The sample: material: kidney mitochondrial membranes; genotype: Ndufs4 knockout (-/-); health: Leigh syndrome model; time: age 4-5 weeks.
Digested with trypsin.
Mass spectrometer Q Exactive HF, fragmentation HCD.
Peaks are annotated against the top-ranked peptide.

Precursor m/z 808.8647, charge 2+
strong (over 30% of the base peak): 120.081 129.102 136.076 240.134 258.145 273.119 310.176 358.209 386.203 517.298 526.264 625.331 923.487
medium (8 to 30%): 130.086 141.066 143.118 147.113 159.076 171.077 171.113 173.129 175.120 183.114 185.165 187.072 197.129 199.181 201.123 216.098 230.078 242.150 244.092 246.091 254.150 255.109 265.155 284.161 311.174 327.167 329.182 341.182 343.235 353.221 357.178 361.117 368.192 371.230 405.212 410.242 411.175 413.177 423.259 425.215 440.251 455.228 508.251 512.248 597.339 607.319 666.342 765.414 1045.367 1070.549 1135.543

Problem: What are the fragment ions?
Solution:
| m/z | ion |
|---|---|
| 120.081 | F immonium |
| 129.102 | y1-H2O+ |
| 130.086 | y1-NH3+ |
| 136.076 | Y immonium |
| 147.113 | y1+ |
| 159.076 | a2+ |
| 187.072 | b2+ |
| 240.134 | internal GTV-H2O |
| 258.145 | internal GTV |
| 310.176 | y2+ |
| 357.178 | internal NEI |
| 361.117 | internal DMN |
| 405.212 | internal FGTV |
| 423.259 | y3+ |
| 666.342 | y5+ |
| 765.414 | y6+ |
| 923.487 | y8+ |
| 1070.549 | y9+ |

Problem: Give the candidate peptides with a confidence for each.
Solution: ADMNDFGTVNEIYK (prob. 99%)

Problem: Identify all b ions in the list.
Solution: b2.